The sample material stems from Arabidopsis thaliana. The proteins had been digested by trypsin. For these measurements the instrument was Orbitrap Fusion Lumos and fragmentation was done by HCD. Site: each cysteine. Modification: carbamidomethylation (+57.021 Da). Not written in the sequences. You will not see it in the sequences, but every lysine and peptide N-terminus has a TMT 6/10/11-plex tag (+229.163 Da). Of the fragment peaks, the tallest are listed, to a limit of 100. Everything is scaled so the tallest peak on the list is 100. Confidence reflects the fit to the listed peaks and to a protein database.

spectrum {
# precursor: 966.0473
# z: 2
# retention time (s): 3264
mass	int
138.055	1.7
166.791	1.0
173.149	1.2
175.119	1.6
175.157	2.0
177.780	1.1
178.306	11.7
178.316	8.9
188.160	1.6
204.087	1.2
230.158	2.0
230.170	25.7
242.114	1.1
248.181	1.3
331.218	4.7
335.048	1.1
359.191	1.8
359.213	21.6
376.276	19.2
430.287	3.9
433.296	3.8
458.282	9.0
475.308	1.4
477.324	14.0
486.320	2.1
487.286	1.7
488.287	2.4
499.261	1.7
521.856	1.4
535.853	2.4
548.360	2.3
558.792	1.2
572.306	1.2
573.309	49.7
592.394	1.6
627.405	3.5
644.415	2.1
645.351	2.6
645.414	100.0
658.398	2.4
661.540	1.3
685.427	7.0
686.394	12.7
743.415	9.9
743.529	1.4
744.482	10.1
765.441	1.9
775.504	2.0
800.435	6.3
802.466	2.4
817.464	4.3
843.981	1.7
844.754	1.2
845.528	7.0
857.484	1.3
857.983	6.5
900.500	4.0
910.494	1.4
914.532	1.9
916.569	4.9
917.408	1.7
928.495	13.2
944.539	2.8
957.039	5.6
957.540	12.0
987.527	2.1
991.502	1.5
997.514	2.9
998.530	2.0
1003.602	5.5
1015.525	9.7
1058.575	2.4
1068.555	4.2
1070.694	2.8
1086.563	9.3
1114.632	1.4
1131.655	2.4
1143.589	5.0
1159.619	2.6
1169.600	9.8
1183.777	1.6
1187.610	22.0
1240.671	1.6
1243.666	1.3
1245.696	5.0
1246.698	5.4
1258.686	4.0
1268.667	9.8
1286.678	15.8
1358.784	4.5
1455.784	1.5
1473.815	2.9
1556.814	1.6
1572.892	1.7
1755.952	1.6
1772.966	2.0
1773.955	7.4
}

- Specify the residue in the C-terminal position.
  It is lysine (K).

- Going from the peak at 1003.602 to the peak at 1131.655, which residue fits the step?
  Measured gap 128.053 versus residue mass 128.059: a match to glutamine (Q).

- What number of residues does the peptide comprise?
  Peptide length = 15 residues.

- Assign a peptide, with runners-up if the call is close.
  EVDLGGQSATVPATK
Posterior probability: 99%

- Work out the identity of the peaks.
  645.414 [y4+], 573.309 [b3+], 230.170 [cleaved tag], 1187.610 [b10+], 359.213 [b1+], 376.276 [y1+], 1286.678 [b11+], 477.324 [y2+], 928.495 [b7+], 686.394 [b4+], 957.540 [parent-NH3++], 744.482 [y5+], 743.415 [b5+], 1169.600 [b10-H2O+], 1268.667 [b11-H2O+], 1015.525 [b8+], 1086.563 [b9+], 458.282 [b2+], 845.528 [y6+], 800.435 [b6+], 957.039 [parent-H2O++], 1003.602 [y8+], 1246.698 [y11+ iso1], 1245.696 [y11+], 916.569 [y7+], 331.218 [a1+], 1358.784 [y12+], 1068.555 [b9-H2O+], 1258.686 [a11+], 900.500 [a7+], 430.287 [a2+], 627.405 [y4-H2O+], 997.514 [b8-H2O+], 1473.815 [y13+], 1159.619 [a10+], 1131.655 [y9+], 1058.575 [a9+], 658.398 [a4+], 548.360 [y3+], 987.527 [a8+], 359.191 [internal SATV], 1572.892 [y14+], 1114.632 [y9-NH3+]

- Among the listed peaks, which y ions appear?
  y1, y2, y3, y4, y5, y6, y7, y8, y9, y11, y12, y13 and y14.

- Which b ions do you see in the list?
  b1, b2, b3, b4, b5, b6, b7, b8, b9, b10 and b11.

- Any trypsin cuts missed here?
  No, none.

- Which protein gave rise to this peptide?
  (thale cress) hypothetical protein (AT9943_LOCUS16530, A0A7G2F229), residues 605 to 619; the same sequence is also encoded elsewhere (other genes: 5).